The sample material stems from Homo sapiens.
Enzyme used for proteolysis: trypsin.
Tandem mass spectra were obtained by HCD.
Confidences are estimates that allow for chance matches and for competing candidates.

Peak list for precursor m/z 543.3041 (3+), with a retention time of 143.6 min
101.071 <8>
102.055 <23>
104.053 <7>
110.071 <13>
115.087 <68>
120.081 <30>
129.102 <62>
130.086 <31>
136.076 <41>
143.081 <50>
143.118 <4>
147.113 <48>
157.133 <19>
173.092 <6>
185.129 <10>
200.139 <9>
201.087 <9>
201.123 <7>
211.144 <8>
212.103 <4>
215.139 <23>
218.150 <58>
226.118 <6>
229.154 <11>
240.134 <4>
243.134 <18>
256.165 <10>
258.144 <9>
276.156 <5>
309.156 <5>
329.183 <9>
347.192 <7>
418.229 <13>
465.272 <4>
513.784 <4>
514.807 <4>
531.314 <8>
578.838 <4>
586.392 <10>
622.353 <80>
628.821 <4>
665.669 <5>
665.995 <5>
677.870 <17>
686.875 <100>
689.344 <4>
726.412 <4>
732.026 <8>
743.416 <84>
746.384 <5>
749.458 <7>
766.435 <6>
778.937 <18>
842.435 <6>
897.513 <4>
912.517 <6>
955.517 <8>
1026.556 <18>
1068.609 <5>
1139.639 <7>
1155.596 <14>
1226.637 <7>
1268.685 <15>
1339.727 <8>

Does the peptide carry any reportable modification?
None to report.

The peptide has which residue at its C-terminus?
The residue is lysine (K).

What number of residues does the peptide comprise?
15 amino acid residues.

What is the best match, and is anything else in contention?
AALESQVRELLAEAK
P(correct): 0.99

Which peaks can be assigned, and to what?
101.071 [imm(Q)], 102.055 [imm(E)], 115.087 [a2], 129.102 [y1-H2O], 130.086 [y1-NH3], 143.081 [b2], 147.113 [y1], 157.133 [AL-CO internal], 173.092 [AE-CO internal], 185.129 [AL internal], 200.139 [y2-H2O], 201.087 [AE internal], 201.123 [y2-NH3], 215.139 [LE-CO internal], 218.150 [y2], 243.134 [LE internal], 256.165 [b3], 329.183 [y3-H2O], 347.192 [y3], 418.229 [y4], 465.272 [y8^2], 514.807 [y9^2], 531.314 [y5], 578.838 [y10^2], 622.353 [y11^2], 677.870 [y12-H2O^2], 686.875 [y12^2], 743.416 [y13^2], 778.937 [y14^2], 912.517 [y8-NH3], 1139.639 [y10-NH3]

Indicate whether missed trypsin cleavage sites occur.
Uncut after R8; total 1.

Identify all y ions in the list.
y1, y2, y3, y4, y5, y8, y9, y10, y11, y12, y13 and y14.